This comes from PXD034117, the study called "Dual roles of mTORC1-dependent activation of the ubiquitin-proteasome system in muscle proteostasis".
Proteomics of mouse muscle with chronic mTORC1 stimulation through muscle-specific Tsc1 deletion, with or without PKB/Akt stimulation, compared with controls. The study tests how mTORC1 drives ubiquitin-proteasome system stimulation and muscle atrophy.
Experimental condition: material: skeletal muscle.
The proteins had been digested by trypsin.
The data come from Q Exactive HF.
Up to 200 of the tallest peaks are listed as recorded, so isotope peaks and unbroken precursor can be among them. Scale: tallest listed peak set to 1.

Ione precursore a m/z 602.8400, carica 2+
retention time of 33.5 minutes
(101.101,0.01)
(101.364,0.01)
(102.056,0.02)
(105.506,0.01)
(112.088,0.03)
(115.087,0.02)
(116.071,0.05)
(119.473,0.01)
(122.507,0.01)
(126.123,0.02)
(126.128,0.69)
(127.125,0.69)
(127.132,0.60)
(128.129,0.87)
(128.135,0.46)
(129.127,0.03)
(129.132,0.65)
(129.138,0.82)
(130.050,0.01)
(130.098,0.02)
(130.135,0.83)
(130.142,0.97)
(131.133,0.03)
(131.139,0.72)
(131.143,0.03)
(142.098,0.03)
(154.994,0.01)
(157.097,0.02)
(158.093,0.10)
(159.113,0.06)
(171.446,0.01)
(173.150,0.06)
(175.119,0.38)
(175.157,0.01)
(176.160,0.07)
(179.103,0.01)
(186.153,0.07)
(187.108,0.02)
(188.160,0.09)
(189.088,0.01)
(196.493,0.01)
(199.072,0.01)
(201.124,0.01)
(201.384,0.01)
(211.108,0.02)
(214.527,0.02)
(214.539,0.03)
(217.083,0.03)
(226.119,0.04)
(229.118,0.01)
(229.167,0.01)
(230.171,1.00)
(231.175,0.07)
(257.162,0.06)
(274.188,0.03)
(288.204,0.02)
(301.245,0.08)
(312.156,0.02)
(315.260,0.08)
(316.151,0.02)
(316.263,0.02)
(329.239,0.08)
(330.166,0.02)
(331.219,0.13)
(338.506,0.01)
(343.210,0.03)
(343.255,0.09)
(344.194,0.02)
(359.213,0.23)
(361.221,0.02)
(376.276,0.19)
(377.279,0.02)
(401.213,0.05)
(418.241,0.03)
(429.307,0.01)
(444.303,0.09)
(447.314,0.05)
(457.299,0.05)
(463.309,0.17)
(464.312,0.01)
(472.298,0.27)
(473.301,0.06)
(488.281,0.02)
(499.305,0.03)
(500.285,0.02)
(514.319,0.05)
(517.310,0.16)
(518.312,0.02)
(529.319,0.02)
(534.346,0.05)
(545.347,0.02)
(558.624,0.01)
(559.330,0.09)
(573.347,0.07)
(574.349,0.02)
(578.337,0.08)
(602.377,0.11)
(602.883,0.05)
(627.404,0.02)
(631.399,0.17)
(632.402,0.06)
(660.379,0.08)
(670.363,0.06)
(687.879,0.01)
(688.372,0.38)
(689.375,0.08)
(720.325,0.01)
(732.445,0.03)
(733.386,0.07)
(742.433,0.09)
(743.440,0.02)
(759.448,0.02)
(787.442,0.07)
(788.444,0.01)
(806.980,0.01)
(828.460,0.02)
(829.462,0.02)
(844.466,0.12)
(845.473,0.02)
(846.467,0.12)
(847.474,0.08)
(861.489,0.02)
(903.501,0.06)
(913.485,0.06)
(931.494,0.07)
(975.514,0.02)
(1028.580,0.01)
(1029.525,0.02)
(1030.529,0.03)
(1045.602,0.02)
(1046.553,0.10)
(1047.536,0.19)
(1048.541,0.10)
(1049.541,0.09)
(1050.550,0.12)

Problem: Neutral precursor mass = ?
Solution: Evaluating 2 × (m/z − 1.00728) gives 1203.665 Da.

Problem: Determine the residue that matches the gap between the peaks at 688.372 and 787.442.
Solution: Taking the difference yields 99.070, in agreement with valine (V), residue mass 99.068.

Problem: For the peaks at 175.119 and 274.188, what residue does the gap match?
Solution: Subtraction gives 99.069, which matches the residue mass of valine (V) (99.068).

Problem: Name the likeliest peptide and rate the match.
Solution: (+229.16)-ELSEVGSVR - fairly confident

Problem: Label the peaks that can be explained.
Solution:
- 102.06: E immonium
- 112.09: R-NH3 immonium
- 126.12: tag reporter
- 126.13: tag reporter
- 127.13: tag reporter
- 127.13: tag reporter
- 128.13: tag reporter
- 128.14: tag reporter
- 129.13: tag reporter
- 129.13: tag reporter
- 129.14: tag reporter
- 130.14: tag reporter
- 130.14: tag reporter
- 131.13: tag reporter
- 131.14: tag reporter
- 131.14: tag reporter
- 158.09: y1-NH3
- 175.12: y1
- 230.17: cleaved tag
- 231.18: cleaved tag iso1
- 257.16: y2-NH3
- 274.19: y2
- 312.16: LSE-H2O internal
- 316.15: SEV internal
- 330.17: LSE internal
- 331.22: a1
- 343.21: y3-H2O
- 344.19: y3-NH3
- 359.21: b1
- 361.22: y3
- 401.21: y4-NH3
- 418.24: y4
- 444.30: a2
- 472.30: b2
- 473.30: b2 iso1
- 500.29: y5-NH3
- 517.31: y5
- 518.31: y5 iso1
- 559.33: b3
- 660.38: a4
- 670.36: b4-H2O
- 688.37: b4
- 689.38: b4 iso1
- 733.39: y7
- 759.45: a5
- 787.44: b5
- 788.44: b5 iso1
- 828.46: y8-H2O
- 844.47: b6
- 845.47: b6 iso1
- 846.47: y8
- 847.47: y8 iso1
- 903.50: a7
- 913.49: b7-H2O
- 931.49: b7
Another precursor seems to contribute: (+229.16)-LETPSAK(+229.16) (2+, m/z 602.37): y1 376.28, y2 447.31, y3 534.35, b3 573.35, y4 631.40, y5 732.45, y6 861.49